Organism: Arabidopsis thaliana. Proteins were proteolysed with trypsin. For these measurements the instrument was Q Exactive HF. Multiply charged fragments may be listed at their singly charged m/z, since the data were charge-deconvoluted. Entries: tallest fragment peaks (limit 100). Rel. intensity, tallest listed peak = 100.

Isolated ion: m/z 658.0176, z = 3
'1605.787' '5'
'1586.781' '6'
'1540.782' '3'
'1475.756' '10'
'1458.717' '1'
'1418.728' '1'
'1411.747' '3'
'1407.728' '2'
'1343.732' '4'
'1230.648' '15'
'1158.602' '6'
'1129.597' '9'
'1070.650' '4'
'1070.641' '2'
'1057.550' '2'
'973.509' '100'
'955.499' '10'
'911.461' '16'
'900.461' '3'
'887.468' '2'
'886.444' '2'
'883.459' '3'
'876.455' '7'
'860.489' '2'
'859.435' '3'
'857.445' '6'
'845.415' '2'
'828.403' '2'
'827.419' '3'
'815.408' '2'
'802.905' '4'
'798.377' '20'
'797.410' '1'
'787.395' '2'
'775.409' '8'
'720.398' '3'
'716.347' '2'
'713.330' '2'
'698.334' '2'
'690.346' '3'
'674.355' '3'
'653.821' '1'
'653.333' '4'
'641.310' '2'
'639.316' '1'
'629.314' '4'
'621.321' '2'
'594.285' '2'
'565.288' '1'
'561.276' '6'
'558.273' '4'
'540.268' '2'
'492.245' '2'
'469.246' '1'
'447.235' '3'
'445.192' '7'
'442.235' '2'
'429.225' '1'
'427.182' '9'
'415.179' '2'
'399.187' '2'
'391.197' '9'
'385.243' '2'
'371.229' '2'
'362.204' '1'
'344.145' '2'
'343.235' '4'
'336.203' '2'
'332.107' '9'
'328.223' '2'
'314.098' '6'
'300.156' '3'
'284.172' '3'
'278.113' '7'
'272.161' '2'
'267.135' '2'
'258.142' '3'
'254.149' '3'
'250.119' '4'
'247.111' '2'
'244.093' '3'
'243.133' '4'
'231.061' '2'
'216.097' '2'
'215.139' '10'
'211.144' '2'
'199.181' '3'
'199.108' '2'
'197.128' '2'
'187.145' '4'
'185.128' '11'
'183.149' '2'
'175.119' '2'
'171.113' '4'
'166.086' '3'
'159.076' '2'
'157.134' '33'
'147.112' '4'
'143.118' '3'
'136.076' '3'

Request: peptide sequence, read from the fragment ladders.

The precursor m/z of 658.0176 at charge 3+ translates to a neutral mass of 1971.031 Da.

y series, reading in from the C-terminus, initial value water plus a proton (19.018):
y1 147.112: +128.094 = K
y2 284.172: +137.060 = H
y3 447.235: +163.063 = Y
y4 561.276: +114.041 = N
y5 674.355: +113.079 = L/I
y6 775.409: +101.054 = T
y7 876.455: +101.046 = T
y8 973.509: +97.054 = P
y? 1129.597: +156.088 = perhaps R, or G + V (order unknown)
y? 1230.648: +101.051 = T
y? 1343.732: +113.084 = L/I
Spacing between the final y ion and MH+: 628.31 = unidentified residues

b series from the N-terminal end, starting value H+ (1.007):
b2 185.128: +184.121 = perhaps A + L/I (order unknown)
b3 300.156: +115.028 = tentatively D
b4 415.179: +115.023 = D
b6 629.314: +214.135 = perhaps L/I + T (order unknown)
b? 900.461: +271.147 = perhaps D + R (order unknown)

Joining the ladders at b 900.461 and y 1129.597: 57.01 = G
Joining the ladders at b 900.461 and y 973.509: 99.08 = V

Together the steps give {184.121}{115.028}D{214.135}LTGVPTTLNYHK, with each open stretch written as its mass. L is written for L/I.

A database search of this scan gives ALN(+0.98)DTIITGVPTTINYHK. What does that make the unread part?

AL weighs 184.121, for the gap of 184.121.
N(+0.98) weighs 115.027, for the gap of 115.028.
TI weighs 214.132, for the gap of 214.135.
Peptide mass: 1971.031 Da (calculated).

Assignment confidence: almost certain
Annotation: 136.076 Imm-Y, 147.112 y(1), 157.134 a(2), 159.076 int TG, 171.113 int PT-CO, 185.128 b(2), 187.145 int TI-CO, 197.128 int VP, 199.108 int PT, 215.139 int TI, 231.061 int N(+0.98)D, 250.119 int NY-CO, 254.149 int GVP, 258.142 int TGV, 272.161 a(3), 278.113 int NY, 284.172 y(2), 300.156 b(3), 314.098 int N(+0.98)DT-H2O, 328.223 int TII, 332.107 int N(+0.98)DT, 344.145 int LN(+0.98)D, 371.229 int ITGV, 385.243 int IITG, 391.197 int INY, 415.179 b(4), 429.225 y(3)-H2O, 445.192 int LN(+0.98)DT, 447.235 y(3), 492.245 int TINY, 561.276 y(4), 629.314 b(6), 674.355 y(5), 690.346 int PTTINY, 720.398 y(13)-NH3^2+, 775.409 y(6), 859.435 y(7)-NH3, 876.455 y(7), 900.461 b(9), 955.499 y(8)-H2O, 973.509 y(8), 1129.597 y(10), 1230.648 y(11), 1343.732 y(12)